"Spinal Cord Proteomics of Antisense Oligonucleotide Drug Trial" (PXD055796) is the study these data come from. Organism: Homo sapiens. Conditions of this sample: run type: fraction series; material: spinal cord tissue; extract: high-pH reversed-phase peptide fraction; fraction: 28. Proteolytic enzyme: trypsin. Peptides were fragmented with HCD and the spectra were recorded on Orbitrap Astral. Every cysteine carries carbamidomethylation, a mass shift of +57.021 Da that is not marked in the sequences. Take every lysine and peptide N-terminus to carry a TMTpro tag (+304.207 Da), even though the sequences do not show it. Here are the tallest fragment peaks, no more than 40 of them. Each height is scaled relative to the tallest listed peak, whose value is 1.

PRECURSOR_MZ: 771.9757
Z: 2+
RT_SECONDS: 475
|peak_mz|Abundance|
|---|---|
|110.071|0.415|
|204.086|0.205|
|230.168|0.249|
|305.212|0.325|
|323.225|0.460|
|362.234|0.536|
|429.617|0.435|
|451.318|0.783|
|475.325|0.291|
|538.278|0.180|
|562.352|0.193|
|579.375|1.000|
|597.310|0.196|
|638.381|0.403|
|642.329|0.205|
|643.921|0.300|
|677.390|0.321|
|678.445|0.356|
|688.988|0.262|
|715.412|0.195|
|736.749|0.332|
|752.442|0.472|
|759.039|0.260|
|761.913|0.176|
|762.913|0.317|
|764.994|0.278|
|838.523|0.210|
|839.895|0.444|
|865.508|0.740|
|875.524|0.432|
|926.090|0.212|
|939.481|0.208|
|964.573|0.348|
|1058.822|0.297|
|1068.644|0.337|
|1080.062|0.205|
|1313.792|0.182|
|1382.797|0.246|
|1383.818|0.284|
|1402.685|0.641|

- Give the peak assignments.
  y(2) (579.375); y(1) (451.318); b(5) (865.508); b(1) (362.234); b(3) (638.381); y(3) (678.445); b(6) (964.573); whole tag (305.212); y(2)-NH3 (562.352)

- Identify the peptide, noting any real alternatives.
  GIYNLVQK
Match confidence: 99%
Next best: none

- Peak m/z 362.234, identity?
  m/z 362.234 is b(1): the first residue (G), charge 1+.

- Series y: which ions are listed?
  y1, y2 and y3.

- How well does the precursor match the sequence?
  Theoretical m/z = 771.9786, thus error = -3.8 ppm.